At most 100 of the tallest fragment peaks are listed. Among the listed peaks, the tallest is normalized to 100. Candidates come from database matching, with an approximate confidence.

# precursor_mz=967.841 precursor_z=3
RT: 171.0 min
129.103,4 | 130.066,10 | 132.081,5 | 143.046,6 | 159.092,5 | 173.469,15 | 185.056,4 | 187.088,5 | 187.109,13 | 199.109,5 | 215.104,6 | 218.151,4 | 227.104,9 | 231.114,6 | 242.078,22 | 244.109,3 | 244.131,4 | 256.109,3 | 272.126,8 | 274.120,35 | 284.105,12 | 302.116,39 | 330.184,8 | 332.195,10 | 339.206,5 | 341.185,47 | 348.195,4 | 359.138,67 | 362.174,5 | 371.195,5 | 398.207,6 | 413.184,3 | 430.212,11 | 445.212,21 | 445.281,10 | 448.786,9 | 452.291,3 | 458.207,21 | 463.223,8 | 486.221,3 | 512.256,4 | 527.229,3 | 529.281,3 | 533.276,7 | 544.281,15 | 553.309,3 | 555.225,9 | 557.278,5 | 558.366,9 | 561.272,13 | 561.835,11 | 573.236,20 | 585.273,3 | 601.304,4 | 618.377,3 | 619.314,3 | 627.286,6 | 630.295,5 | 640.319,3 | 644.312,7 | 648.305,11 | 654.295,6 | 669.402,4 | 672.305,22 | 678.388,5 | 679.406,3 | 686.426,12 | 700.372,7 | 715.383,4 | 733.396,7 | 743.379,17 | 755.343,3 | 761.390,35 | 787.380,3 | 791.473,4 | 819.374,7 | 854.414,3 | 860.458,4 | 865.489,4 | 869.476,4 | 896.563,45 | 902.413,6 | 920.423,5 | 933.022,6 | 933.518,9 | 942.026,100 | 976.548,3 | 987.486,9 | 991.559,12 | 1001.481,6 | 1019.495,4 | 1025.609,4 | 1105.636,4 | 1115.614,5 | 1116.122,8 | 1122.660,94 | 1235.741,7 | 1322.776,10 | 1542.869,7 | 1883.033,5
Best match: DWGVDVFTVPGK(cm)GYSLPEPIQLLNAK, 70%; another sequence or form, 30%
Neutral mass: 2900.501 Da
Interpreted peaks: {"y2": 218.151, "y3": 332.195, "y4": 445.281, "y5": 558.366, "y6": 686.426, "y8": 896.563, "y8²⁺": 448.786, "y9": 1025.609, "y10": 1122.660, "y10²⁺": 561.835, "y11": 1235.741, "y11²⁺": 618.377, "y12": 1322.776, "y14": 1542.869, "y17": 1883.033, "y17²⁺": 942.026, "y18²⁺": 991.559, "y20²⁺": 1115.614, "b2": 302.116, "b3": 359.138, "b4": 458.207, "b5": 573.236, "b6": 672.305, "b7": 819.374, "b8": 920.423, "b9": 1019.495, "y1-H2O": 129.103, "y6-NH3": 669.402, "y10-NH3": 1105.636, "y17-H2O²⁺": 933.022, "y17-NH3²⁺": 933.518, "b2-H2O": 284.105, "b5-H2O": 555.225, "b6-H2O": 654.295, "b8-H2O": 902.413, "b9-H2O": 1001.481, "a2": 274.120, "a4": 430.212, "a6": 644.312, "int VD-CO": 187.109, "int PE-CO": 199.109, "int VD": 215.104, "int PE": 227.104, "int WG": 244.109, "int GK(cm)": 244.131, "int GVD": 272.126, "int VFT-H2O": 330.184, "int PIQ": 339.206, "int PGK(cm)": 341.185, "int VFT": 348.195, "int DVF": 362.174, "int GVDV": 371.195, "int PGK(cm)G": 398.207, "int PIQL": 452.291, "int DVFT": 463.223, "int PGK(cm)GY": 561.272, "int PGK(cm)GYS": 648.305, "int PEPIQL": 678.388, "imm W": 159.092, "y20²⁺+i": 1116.122}

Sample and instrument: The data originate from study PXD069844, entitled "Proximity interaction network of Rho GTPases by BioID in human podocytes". organism=Homo sapiens. The peptides come from proteins digested with trypsin. Measured on Orbitrap Fusion.